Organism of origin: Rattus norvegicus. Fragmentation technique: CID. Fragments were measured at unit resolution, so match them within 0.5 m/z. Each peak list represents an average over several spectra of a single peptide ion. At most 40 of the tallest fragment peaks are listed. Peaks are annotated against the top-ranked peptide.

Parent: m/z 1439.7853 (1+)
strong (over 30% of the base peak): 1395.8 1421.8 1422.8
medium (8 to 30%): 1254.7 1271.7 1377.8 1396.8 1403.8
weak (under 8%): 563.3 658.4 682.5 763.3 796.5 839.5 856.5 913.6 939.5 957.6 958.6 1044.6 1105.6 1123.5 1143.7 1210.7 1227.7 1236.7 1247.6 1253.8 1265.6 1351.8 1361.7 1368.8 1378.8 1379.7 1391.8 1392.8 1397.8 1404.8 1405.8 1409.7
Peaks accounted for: 856.5 [y8+]; 957.6 [y9+ +T]; 1044.6 [y10+ +S]; 1143.7 [y11+ +V]; 1271.7 [y12+ +Q]; 1254.7 [y12-NH3+]; 1421.8 [p-H2O+]; 958.6 [y9+ 13C]
Leading candidate: APQVSTPTLVEAAR
ID confidence: 99%
PTMs: none
Elemental formula: C62H106N18O21
Monoisotopic mass: 1438.7780 Da
Explained intensity: 46%
Bonds covered: 5 of 13
Order not fixed by the main ion series: A1-P2, P7-R14